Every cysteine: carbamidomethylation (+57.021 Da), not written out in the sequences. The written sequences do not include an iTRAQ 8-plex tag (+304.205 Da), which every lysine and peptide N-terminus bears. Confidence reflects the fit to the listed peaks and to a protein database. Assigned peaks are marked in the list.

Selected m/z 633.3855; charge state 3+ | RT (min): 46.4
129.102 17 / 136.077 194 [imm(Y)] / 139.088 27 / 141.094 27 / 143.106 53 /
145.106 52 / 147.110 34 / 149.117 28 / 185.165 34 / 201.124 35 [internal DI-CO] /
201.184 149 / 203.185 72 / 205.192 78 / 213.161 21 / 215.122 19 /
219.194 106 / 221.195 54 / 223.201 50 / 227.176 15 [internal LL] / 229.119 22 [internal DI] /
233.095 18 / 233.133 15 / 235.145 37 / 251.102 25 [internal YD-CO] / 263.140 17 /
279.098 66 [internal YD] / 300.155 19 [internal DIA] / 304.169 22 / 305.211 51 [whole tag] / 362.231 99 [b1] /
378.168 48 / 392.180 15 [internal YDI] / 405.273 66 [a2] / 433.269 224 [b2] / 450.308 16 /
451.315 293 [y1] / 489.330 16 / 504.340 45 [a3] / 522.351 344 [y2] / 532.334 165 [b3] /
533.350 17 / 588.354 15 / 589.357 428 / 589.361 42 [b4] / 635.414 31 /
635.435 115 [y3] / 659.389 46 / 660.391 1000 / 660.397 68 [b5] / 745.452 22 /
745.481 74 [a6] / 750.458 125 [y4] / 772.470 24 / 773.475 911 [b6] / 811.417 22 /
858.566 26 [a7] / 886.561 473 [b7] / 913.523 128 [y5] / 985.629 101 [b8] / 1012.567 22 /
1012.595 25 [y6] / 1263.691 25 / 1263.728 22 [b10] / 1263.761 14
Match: GAVGALLVYDIAK
Estimated confidence: 0.99
Chemical formula: C74[13C]14H148N20[15N]2O23; Error: -8.0 ppm; Bonds covered: 12 of 12; Residues whose order the peaks leave open: none

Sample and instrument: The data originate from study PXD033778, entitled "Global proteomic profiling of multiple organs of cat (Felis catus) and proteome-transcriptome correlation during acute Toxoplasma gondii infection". The sample originates from Felis catus. The sample: time: 7 days post-infection. Proteolysis was carried out with trypsin. Acquisition instrument: TripleTOF 5600.